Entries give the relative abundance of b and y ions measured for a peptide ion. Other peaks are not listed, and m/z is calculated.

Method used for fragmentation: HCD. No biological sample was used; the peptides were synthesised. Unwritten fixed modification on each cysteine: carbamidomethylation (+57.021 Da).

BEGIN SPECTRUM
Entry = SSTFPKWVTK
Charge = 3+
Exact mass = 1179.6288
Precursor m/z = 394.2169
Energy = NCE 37
mass | Abund | assignment
147.113 | 1000 | y1
175.071 | 264 | b2
248.160 | 847 | y2
347.229 | 365 | y3
379.732 | 270 | y6^2+
453.266 | 84 | y7^2+
533.308 | 779 | y4
547.306 | 45 | y9^2+
661.403 | 371 | y5
758.456 | 617 | y6
END SPECTRUM

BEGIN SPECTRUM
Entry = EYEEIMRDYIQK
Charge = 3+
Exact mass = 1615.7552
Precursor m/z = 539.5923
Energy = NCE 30
mass | Abund | assignment
147.113 | 276 | y1
275.171 | 168 | y2
293.113 | 59 | b2
388.255 | 47 | y3
411.727 | 208 | y6^2+
422.156 | 20 | b3
477.247 | 625 | y7^2+
533.789 | 757 | y8^2+
551.319 | 98 | y4
598.311 | 822 | y9^2+
662.832 | 1000 | y10^2+
666.346 | 50 | y5
744.364 | 91 | y11^2+
953.487 | 19 | y7
END SPECTRUM

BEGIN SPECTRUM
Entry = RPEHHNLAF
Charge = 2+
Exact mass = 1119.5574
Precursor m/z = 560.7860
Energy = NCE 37
mass | Abund | assignment
166.086 | 54 | y1
254.161 | 44 | b2
329.164 | 204 | b5^2+
383.204 | 61 | b3
386.186 | 1000 | b6^2+
434.209 | 37 | y7^2+
442.728 | 215 | b7^2+
478.246 | 53 | b8^2+
520.263 | 362 | b4
657.322 | 123 | b5
771.365 | 63 | b6
END SPECTRUM

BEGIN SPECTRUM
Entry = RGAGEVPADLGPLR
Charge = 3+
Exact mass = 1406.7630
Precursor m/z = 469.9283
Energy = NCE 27
mass | Abund | assignment
175.119 | 52 | y1
193.132 | 22 | y3^2+
221.642 | 5 | y4^2+
236.119 | 9 | b5^2+
278.184 | 17 | y5^2+
285.167 | 6 | b3
285.653 | 17 | b6^2+
288.203 | 10 | y2
334.180 | 38 | b7^2+
335.698 | 2 | y6^2+
342.188 | 22 | b4
369.698 | 5 | b8^2+
385.256 | 144 | y3
419.743 | 667 | y8^2+
427.212 | 10 | b9^2+
442.277 | 582 | y4
469.277 | 25 | y9^2+
471.231 | 777 | b5
483.754 | 3 | b10^2+
555.361 | 287 | y5
570.299 | 1000 | b6
670.388 | 386 | y6
738.389 | 43 | b8
741.425 | 246 | y7
838.478 | 282 | y8
853.416 | 272 | b9
1023.522 | 8 | b11
END SPECTRUM

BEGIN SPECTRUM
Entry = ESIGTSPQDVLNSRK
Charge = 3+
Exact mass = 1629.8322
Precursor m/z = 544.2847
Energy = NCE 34
mass | Abund | assignment
147.113 | 28 | y1
217.082 | 94 | b2
252.648 | 6 | y4^2+
303.214 | 13 | y2
309.190 | 20 | y5^2+
330.166 | 3 | b3
358.724 | 17 | y6^2+
390.246 | 56 | y3
416.238 | 14 | y7^2+
480.267 | 58 | y8^2+
504.289 | 219 | y4
528.793 | 1000 | y9^2+
572.309 | 372 | y10^2+
617.373 | 316 | y5
622.833 | 80 | y11^2+
651.344 | 398 | y12^2+
707.886 | 57 | y13^2+
716.441 | 172 | y6
751.402 | 14 | y14^2+
831.468 | 252 | y7
959.527 | 100 | y8
1056.580 | 185 | y9
1143.612 | 27 | y10
1301.681 | 7 | y12
END SPECTRUM

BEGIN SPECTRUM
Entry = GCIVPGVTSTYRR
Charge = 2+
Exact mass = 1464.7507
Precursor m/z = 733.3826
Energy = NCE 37
mass | Abund | assignment
175.119 | 230 | y1
218.059 | 1000 | b2
331.143 | 466 | b3
518.780 | 460 | y9^2+
568.315 | 113 | y10^2+
783.411 | 69 | y6
939.501 | 25 | y8
1036.553 | 362 | y9
END SPECTRUM

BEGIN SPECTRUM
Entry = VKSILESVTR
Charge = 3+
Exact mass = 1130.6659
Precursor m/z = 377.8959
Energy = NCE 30
mass | Abund | assignment
175.119 | 286 | y1
188.121 | 22 | y3^2+
228.171 | 87 | b2
276.167 | 563 | y2
315.203 | 63 | b3
375.235 | 259 | y3
428.287 | 128 | b4
462.267 | 1000 | y4
516.806 | 16 | y9^2+
541.371 | 60 | b5
591.310 | 523 | y5
670.413 | 21 | b6
704.394 | 50 | y6
817.478 | 23 | y7
904.510 | 44 | y8
END SPECTRUM